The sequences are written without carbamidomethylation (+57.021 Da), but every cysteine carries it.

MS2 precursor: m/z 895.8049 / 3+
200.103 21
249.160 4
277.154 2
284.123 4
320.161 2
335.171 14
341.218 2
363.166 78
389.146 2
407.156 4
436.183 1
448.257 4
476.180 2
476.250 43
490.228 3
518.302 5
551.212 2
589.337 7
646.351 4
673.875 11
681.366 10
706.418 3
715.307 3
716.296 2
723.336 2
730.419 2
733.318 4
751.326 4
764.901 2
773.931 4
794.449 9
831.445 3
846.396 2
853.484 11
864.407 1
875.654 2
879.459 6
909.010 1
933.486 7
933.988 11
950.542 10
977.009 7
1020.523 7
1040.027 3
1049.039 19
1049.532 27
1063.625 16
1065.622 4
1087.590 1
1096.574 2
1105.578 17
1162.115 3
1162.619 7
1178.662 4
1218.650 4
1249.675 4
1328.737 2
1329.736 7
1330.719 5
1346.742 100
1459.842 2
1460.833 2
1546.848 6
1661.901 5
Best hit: [Carbamyl]-GVYIIGSSGFDSIPADLGVIYTRNK (confidence 99%)
Modified residues: carbamylation on the N-terminus; Formula: C121H189N31O38; Calculated mass: 2684.3810 Da; Precursor mass error: +4.4 ppm; Matched intensity: 87%; Bond coverage: 18 of 24
Peak assignments: 1346.74 [y12+]; 363.17 [b3+]; 476.25 [b4+]; 1049.53 [y20++ M+1]; 200.10 [b2+]; 1049.04 [y20++]; 1105.58 [y21++]; 1063.63 [y9+]; 335.17 [a3+]; 933.99 [y17++ M+1]; 673.88 [y12++]; 950.54 [y8+]; 681.37 [y5+]; 794.45 [y6+]; 1020.52 [y19++]; 589.34 [b5+]; 933.49 [y17++]; 977.01 [y18++]; 1329.74 [y12-NH3+]; 1162.62 [y22++ M+1]; 1546.85 [y14+]; 518.30 [y4+]; 1661.90 [y15+]; 1178.66 [y10+]; 249.16 [internal YI-CO]; 646.35 [b6+]; 407.16 [internal SGFD]; 448.26 [a4+]; 773.93 [y14++]; 1249.68 [y11+]; 284.12 [internal PAD]; 1162.12 [y22++]; 831.45 [y15++]; 1040.03 [y20-H2O++]; 277.15 [internal YI]; 730.42 [y13++]; 1459.84 [y13+]; 1096.57 [y21-H2O++]; 1328.74 [y12-H2O+]

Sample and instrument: Organism: Homo sapiens. Digested with trypsin. Frag. method: HCD.